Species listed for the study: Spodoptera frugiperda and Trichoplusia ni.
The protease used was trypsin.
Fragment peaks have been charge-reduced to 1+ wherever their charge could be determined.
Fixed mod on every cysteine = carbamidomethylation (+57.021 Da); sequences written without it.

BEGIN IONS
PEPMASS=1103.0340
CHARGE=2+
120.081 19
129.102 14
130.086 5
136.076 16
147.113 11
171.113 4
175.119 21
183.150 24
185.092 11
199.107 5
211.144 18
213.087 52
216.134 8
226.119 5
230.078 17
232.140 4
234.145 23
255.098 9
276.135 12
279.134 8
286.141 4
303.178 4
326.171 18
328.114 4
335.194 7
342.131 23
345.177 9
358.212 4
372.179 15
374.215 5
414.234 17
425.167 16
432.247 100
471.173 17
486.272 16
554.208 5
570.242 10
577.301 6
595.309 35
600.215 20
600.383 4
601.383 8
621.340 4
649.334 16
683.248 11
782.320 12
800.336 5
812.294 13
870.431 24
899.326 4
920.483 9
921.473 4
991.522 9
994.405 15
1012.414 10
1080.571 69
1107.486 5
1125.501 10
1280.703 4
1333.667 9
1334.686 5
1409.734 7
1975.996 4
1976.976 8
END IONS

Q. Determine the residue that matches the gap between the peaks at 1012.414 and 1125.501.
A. The distance between the peaks is 113.087, which fits the residue mass of leucine or isoleucine (L/I), 113.084.

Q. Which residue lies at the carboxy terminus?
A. Residue: lysine (K).

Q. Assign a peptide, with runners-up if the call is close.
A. IPDPDEEESLPIFQYPTSK
Confidence: 0.99

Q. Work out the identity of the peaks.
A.
y1 147.113
y2 234.145
y3 335.194
y4 432.247
y5 595.309
y7 870.431
y9 1080.571
y11 1280.703
y12 1409.734
b2 211.144
b3 326.171
b9 1012.414
b10 1125.501
y1-H2O 129.102
y1-NH3 130.086
y2-H2O 216.134
y4-H2O 414.234
y5-H2O 577.301
b9-H2O 994.405
b10-H2O 1107.486
a2 183.150
int PT-CO 171.113
int PD-CO 185.092
int PT 199.107
int PD 213.087
int FQ 276.135
int PTS 286.141
int DPD 328.114
int PDE 342.131
int PIF 358.212
int PDPD 425.167
int PDEE 471.173
int PIFQ 486.272
int PDPDE 554.208
int PDEEE 600.215
int PIFQY 649.334
int PDPDEE 683.248
imm F 120.081
imm Y 136.076

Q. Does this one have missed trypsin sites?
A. Missed sites: 0.